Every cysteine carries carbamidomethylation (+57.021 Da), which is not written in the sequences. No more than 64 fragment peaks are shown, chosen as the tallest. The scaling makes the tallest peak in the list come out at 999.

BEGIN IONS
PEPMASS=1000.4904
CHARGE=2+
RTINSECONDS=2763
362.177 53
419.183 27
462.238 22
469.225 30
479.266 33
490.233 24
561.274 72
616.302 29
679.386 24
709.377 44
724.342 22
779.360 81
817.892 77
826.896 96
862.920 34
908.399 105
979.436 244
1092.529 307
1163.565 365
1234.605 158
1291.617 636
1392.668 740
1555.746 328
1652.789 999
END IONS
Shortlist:
1) YLAPYTGAALAEYFMYR	0.99
Modifications: none | Theoretical neutral mass: 1998.9550 Da | Error: +5.6 ppm | Matched intensity: 95% | Bonds covered: 12 of 16 | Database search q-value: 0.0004 | Observed mass: 1998.966 Da | Cleavage: one end was not made by the enzyme
Fragment assignments: 362.177 = int PYT, 469.225 = y3, 490.233 = int PYTGA, 561.274 = int PYTGAA, 616.302 = y4, 779.360 = y5, 817.892 = y14-H2O(2+), 826.896 = y14(2+), 908.399 = y6, 979.436 = y7, 1092.529 = y8, 1163.565 = y9, 1234.605 = y10, 1291.617 = y11, 1392.668 = y12, 1555.746 = y13, 1652.789 = y14

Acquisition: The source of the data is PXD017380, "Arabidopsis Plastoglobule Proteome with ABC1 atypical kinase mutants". Sample from Arabidopsis thaliana. Conditions of this sample: strain: Col-0; time: 2.5 weeks growth; medium: soil, 16 hour photoperiod. Enzyme used for proteolysis: trypsin. The experiment used Q Exactive as its mass spectrometer.